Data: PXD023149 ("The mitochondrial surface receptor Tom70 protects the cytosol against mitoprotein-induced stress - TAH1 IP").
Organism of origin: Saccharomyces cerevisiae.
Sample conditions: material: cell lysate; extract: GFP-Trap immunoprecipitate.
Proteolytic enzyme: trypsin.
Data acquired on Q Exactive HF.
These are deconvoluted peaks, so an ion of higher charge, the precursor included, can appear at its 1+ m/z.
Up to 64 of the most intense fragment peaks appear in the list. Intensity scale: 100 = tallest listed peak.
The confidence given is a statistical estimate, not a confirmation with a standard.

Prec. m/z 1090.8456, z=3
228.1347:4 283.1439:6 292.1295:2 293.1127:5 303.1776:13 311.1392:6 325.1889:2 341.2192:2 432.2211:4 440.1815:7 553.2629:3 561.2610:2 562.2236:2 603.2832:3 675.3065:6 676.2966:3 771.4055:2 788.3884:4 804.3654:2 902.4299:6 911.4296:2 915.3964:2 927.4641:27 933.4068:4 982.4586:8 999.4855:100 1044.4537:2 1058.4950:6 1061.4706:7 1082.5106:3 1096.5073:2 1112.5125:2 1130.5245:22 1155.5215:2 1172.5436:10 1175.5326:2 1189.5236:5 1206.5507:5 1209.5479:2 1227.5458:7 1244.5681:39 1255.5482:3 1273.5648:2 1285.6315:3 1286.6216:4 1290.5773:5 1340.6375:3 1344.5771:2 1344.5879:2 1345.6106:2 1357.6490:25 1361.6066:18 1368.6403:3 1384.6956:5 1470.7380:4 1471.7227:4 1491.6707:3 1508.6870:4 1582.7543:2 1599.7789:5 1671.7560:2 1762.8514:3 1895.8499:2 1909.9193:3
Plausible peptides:
1. ADNNFNKEQQTAFYEILNMPNLNEEQR - 75%
Annotation: 228.1347 -> int LN | 283.1439 -> int FY-28 | 293.1127 -> int YE | 303.1776 -> y2 | 311.1392 -> int FY | 325.1889 -> int PNL | 341.2192 -> int ILN | 432.2211 -> y3 | 440.1815 -> int FYE | 553.2629 -> int FYEI | 561.2610 -> y4 | 562.2236 -> b5 | 675.3065 -> y5 | 788.3884 -> y6 | 804.3654 -> b7 | 902.4299 -> y7 | 915.3964 -> b8-18 | 933.4068 -> b8 | 982.4586 -> y8-17 | 999.4855 -> y8 | 1061.4706 -> b9 | 1112.5125 -> y9-18 | 1130.5245 -> y9 | 1189.5236 -> b10 | 1227.5458 -> y10-17 | 1244.5681 -> y10 | 1290.5773 -> b11 | 1340.6375 -> y11-17 | 1344.5771 -> b12-17 | 1357.6490 -> y11 | 1361.6066 -> b12 | 1470.7380 -> y12 | 1508.6870 -> b13 | 1582.7543 -> y13-17 | 1599.7789 -> y13 | 1671.7560 -> b14 | 1762.8514 -> y14 | 1895.8499 -> b16-18 | 1909.9193 -> y15